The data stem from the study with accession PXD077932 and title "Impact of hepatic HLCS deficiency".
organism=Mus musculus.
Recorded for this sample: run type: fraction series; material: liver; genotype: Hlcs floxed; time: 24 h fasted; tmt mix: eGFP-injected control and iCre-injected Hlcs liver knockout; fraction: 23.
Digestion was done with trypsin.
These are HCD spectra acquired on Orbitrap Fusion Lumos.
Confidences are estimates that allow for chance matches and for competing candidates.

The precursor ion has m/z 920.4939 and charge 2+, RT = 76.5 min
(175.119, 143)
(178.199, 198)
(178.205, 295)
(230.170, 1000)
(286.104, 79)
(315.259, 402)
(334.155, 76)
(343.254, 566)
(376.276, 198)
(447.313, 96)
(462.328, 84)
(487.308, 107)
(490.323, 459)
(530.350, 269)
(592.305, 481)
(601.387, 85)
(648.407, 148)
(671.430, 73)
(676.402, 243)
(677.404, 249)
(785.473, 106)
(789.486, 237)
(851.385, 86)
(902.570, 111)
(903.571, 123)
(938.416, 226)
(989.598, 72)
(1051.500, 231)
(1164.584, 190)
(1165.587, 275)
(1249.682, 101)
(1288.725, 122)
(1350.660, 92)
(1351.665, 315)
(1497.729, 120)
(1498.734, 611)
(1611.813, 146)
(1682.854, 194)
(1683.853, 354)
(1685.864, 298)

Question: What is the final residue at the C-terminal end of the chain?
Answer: R (arginine).

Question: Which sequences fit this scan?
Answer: (tmt)-IFWLLSGSDSQTTR, probability 99%

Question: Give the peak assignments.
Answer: 230.17 = cleaved tag; 343.25 = b1; 592.31 = y5; 490.32 = b2; 315.26 = a1; 676.40 = b3; 789.49 = b4; 1051.50 = y10; 938.42 = y9; 1164.58 = y11; 648.41 = a3; 175.12 = y1; 903.57 = b5 M+1; 1497.73 = y13; 902.57 = b5; 1350.66 = y12; 851.39 = y8; 462.33 = a2; 334.16 = internal FW; 989.60 = b6

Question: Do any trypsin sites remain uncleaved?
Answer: No missed cleavages.

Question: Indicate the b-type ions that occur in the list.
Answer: b1, b2, b3, b4, b5 and b6.

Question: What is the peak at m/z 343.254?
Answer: The ion at m/z 343.254 is b1, corresponding to the first residue (I), charge 1+.